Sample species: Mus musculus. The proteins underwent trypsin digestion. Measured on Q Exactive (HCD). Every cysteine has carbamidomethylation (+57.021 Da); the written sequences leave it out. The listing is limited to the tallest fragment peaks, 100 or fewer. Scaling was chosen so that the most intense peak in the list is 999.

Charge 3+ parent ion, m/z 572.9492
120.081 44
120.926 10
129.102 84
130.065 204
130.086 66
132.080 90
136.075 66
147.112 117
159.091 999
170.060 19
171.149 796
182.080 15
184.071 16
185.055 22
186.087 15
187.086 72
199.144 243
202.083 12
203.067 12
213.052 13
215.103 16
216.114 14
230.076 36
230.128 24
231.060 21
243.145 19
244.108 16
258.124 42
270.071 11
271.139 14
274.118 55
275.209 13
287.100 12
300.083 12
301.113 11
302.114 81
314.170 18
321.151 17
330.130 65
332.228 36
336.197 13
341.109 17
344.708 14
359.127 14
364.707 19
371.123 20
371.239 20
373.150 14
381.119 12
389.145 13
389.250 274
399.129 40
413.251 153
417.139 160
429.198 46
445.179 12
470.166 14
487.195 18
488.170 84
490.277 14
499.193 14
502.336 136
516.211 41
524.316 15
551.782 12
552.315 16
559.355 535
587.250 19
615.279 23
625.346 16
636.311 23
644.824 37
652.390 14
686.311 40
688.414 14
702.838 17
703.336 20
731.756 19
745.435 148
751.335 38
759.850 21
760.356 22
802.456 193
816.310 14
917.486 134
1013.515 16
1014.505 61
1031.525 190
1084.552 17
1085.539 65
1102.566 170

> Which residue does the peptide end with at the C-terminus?
Lysine, symbol K.

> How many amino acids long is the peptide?
Length: 14 residues.

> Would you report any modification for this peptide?
Yes (a diglycine remnant of ubiquitin on K13).

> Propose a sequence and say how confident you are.
VVDDWANDGWGLK(gg)K
Match confidence: 99%

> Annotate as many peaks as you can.
147.112: y1+, 389.250: y2+, 502.336: y3+, 559.355: y4+, 745.435: y5+, 802.456: y6+, 917.486: y7+, 1031.525: y8+, 1102.566: y9+, 551.782: y9++, 644.824: y10++, 759.850: y12++, 199.144: b2+, 314.170: b3+, 429.198: b4+, 615.279: b5+, 686.311: b6+, 129.102: y1-H2O+, 130.086: y1-NH3+, 371.239: y2-H2O+, 364.707: y5-NH3++, 1013.515: y8-H2O+, 1014.505: y8-NH3+, 1084.552: y9-H2O+, 1085.539: y9-NH3+, 636.311: y10-NH3++, 751.335: y12-NH3++, 171.149: a2+, 186.087: internal-AN, 202.083: internal-ND-CO, 203.067: internal-DD-CO, 215.103: internal-VD, 216.114: internal-GW-CO, 230.076: internal-ND, 230.128: internal-WA-CO, 231.060: internal-DD, 244.108: internal-GW, 258.124: internal-WA, 274.118: internal-DW-CO, 287.100: internal-NDG, 301.113: internal-AND, 302.114: internal-DW, 330.130: internal-VDD, 373.150: internal-DWA, 413.251: internal-GLK(gg), 417.139: internal-DDW, 487.195: internal-DWAN, 516.211: internal-VDDW, 159.091: Imm-W, 760.356: y12++ isotope